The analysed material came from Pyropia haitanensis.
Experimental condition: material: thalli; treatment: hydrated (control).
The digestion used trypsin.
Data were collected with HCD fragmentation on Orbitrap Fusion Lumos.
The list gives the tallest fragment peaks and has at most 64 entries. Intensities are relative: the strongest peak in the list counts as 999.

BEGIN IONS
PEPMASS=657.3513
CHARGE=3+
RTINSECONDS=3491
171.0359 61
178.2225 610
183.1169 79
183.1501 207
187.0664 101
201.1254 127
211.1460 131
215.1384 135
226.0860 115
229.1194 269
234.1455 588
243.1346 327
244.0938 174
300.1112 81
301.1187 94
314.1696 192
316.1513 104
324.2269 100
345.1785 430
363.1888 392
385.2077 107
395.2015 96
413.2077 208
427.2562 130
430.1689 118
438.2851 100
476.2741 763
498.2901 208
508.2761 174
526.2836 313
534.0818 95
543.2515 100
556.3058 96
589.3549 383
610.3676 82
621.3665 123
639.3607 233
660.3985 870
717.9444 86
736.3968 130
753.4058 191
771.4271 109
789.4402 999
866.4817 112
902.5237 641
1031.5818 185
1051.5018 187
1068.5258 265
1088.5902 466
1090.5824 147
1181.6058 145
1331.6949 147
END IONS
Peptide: LDSPIINEGELEAIIESK
Estimated confidence: confident, 99%
Mods: none
Molecular formula: C86H144N20O32
Theoretical neutral mass: 1969.0256 Da
Error: +3.3 ppm
Protein match: Ferredoxin-dependent glutamate synthase (gltB, M9PRB3)
Location: 574-591
Marked peaks:
* 183.1501 = int. PI-CO
* 201.1254 = a2
* 211.1460 = int. PI
* 215.1384 = int. EL-CO
* 229.1194 = b2
* 234.1455 = y2
* 243.1346 = int. EL
* 244.0938 = int. NE
* 316.1513 = b3
* 324.2269 = int. PII
* 345.1785 = y3-H2O
* 363.1888 = y3
* 385.2077 = a4
* 413.2077 = b4
* 427.2562 = int. LEAI
* 476.2741 = y4
* 508.2761 = b5-H2O
* 526.2836 = b5
* 589.3549 = y5
* 621.3665 = b6-H2O
* 660.3985 = y6
* 736.3968 = b7-NH3
* 753.4058 = b7
* 771.4271 = y7-H2O
* 789.4402 = y7
* 902.5237 = y8
* 1031.5818 = y9
* 1051.5018 = b10-NH3
* 1068.5258 = b10
* 1088.5902 = y10
* 1181.6058 = b11
* 1331.6949 = y12